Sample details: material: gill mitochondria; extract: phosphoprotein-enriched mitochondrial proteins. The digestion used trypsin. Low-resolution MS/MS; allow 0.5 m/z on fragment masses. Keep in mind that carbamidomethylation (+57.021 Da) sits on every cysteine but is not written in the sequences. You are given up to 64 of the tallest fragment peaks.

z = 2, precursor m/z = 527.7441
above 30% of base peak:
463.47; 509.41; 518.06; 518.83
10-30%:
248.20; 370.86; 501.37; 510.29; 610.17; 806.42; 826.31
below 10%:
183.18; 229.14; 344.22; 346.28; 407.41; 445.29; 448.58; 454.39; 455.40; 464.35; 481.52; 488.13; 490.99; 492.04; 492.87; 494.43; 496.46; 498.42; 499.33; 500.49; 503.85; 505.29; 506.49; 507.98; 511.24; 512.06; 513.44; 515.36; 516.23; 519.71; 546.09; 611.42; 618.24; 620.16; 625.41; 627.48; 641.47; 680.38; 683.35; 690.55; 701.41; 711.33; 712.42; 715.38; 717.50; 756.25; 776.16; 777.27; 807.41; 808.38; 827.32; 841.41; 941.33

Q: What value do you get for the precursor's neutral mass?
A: (m/z − 1.00728) × 2 = 1053.474 Da.

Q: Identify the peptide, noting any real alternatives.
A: IDDTTYNGR (secure)

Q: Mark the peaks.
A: precursor-18(2+) = 518.83; y4 = 509.41; y7 = 826.31; y5 = 610.17; b7-17 = 806.42; b2 = 229.14; y6 = 711.33; b7-17 13C = 807.41; y7 13C = 827.32; b4 = 445.29; y3 = 346.28; y8 = 941.33; b3 = 344.22; y6 13C = 712.42